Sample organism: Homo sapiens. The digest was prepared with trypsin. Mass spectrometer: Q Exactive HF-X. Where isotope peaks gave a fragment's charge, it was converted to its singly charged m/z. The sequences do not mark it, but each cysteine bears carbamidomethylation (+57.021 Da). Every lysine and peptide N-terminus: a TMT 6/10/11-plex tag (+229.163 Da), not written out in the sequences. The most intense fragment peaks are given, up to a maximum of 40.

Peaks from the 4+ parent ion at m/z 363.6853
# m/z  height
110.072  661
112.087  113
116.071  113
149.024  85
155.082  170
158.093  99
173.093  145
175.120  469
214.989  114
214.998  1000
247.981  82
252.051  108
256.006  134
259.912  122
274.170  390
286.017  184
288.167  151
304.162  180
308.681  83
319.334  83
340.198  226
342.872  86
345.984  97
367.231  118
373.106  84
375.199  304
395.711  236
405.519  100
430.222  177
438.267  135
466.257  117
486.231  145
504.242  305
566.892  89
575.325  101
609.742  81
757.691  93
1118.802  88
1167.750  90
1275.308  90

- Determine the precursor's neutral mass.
  1450.712 Da. Working: subtract the proton mass 1.00728 from the m/z, then multiply by 4.

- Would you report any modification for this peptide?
  Nope.

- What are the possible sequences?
  1. HAHSQSAEAER: 99%

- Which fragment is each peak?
  * 175.12 = y1 +R
* 304.16 = y2 +E
* 375.20 = y3 +A
* 504.24 = y4 +E
* 367.23 = b1 +H
* 438.27 = b2 +A
* 575.33 = b3 +H
* 288.17 = b3++
* 395.71 = b5++ +SQ
* 158.09 = y1-NH3
* 486.23 = y4-H2O
* 430.22 = b6-H2O++
* 110.07 = H immonium
* 112.09 = R-NH3 immonium

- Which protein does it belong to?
  Laminin subunit beta-2 (LAMB2, P55268), residues 1335 to 1345.

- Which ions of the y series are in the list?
  y1, y2, y3 and y4.

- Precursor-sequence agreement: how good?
  theoretical_mz=363.6852; error=+0.3 ppm.

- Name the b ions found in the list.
  b1, b2, b3 and b5.